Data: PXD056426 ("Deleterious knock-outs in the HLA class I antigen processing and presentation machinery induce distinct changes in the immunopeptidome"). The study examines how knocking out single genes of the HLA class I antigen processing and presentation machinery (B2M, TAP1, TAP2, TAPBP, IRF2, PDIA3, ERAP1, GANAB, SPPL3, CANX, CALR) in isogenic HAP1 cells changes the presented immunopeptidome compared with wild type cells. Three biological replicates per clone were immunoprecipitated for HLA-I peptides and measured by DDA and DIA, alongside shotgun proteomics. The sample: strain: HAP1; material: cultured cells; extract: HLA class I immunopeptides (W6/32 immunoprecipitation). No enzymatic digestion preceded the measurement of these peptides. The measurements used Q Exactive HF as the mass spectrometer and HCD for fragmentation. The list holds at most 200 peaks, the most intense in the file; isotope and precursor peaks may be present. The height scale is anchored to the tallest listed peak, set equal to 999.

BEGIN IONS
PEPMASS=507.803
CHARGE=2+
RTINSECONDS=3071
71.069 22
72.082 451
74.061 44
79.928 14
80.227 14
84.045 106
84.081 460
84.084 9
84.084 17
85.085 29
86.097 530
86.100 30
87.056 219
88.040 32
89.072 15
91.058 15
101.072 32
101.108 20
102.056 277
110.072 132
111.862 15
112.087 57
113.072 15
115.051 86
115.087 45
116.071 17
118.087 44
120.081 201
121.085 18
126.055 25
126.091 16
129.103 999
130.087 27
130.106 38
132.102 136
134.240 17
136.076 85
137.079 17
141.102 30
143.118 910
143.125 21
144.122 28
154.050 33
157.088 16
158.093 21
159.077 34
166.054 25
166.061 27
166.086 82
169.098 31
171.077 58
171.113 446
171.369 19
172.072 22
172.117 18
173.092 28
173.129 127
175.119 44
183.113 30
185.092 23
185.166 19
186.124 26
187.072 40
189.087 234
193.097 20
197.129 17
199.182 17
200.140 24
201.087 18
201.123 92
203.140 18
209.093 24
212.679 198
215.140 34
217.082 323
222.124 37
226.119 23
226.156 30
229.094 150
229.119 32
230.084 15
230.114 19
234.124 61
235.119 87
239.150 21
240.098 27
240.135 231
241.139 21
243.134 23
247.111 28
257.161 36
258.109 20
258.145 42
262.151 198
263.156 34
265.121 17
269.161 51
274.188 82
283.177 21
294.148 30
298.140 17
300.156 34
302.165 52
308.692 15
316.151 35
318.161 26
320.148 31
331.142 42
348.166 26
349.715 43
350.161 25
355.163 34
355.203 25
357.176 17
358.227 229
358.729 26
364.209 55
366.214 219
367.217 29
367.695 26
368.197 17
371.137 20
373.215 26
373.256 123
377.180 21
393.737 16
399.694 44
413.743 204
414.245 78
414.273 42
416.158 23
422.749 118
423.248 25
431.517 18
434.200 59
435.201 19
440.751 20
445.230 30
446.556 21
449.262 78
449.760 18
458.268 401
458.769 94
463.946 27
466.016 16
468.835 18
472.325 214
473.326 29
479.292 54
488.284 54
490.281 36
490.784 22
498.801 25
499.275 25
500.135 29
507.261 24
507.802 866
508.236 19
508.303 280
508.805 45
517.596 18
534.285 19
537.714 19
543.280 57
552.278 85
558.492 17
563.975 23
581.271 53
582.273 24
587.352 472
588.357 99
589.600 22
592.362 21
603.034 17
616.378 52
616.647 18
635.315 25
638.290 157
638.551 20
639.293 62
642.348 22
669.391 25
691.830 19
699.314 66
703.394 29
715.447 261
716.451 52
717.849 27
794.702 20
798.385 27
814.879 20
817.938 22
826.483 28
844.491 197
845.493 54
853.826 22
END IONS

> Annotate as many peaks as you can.
118.087	y1
274.188	y2
373.256	y3
472.325	y4
587.352	y5
715.447	y6
358.227	y6(2+)
844.491	y7
422.749	y7(2+)
479.292	y8(2+)
171.113	b2
300.156	b3
543.280	b5
642.348	b6
449.262	b8(2+)
257.161	y2-17
349.715	y6-17(2+)
826.483	y7-18
413.743	y7-18(2+)
440.751	b8-17(2+)
143.118	a2
498.801	prec-18(2+)
507.802	prec(2+)
72.082	immonium V
84.045	immonium E-18
84.081	immonium K-17
86.097	immonium L/I
88.040	immonium D
101.108	immonium K
102.056	immonium E
112.087	immonium R-17
85.085	immonium K-17 M+1
144.122	a2 M+1
172.117	b2 M+1
358.729	y6(2+) M+1
414.245	y7-18(2+) M+1
423.248	y7(2+) M+1
449.760	b8(2+) M+1
473.326	y4 M+1
508.303	prec(2+) M+1
508.805	prec(2+) M+2
588.357	y5 M+1
716.451	y6 M+1
845.493	y7 M+1

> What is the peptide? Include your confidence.
GLEKDVVRV
Confidence in the match: 0.99
Next best: -